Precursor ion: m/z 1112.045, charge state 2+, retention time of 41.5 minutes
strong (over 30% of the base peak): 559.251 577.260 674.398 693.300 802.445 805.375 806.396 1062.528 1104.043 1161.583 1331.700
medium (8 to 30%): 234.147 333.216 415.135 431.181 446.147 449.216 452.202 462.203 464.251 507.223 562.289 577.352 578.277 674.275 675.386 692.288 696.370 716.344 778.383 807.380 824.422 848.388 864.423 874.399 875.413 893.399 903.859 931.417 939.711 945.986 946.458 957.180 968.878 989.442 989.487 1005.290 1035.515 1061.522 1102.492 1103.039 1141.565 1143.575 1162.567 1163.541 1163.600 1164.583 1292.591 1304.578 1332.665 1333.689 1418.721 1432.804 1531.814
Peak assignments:
y2 +SK	234.147
y3 +V	333.216
y4 +M	464.251
y6 +PL	674.398
y7 +Q	802.445
y10 +TEE	1161.583
y12 +GI	1331.700
y13 +S	1418.721
y14 +L	1531.814
b6	577.260
b7 +D	692.288
b8 +L	805.375
b11 +SGI	1062.528
b12 +T	1163.541
b13 +E	1292.591
y10-H2O	1143.575
b6-H2O	559.251
b7-H2O	674.275
b9-H2O	874.399
b10-H2O	931.417
parent-H2O++	1103.039
ID: VFSN(deam)GADLSGITEEQPLMVSK (confidence 0.90)
Molecular formula: C96H155N23O35S | Theoretical neutral mass: 2222.0777 Da | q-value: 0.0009 | Neutral mass: 2222.075 Da | Order not shown by the fragments: V1-A6, G10-I11, P16-L17, S20-K21

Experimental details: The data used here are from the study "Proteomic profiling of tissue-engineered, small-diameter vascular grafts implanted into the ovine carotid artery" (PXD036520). The sample material stems from Ovis aries. The peptides come from proteins digested with trypsin. Data acquired on timsTOF Pro.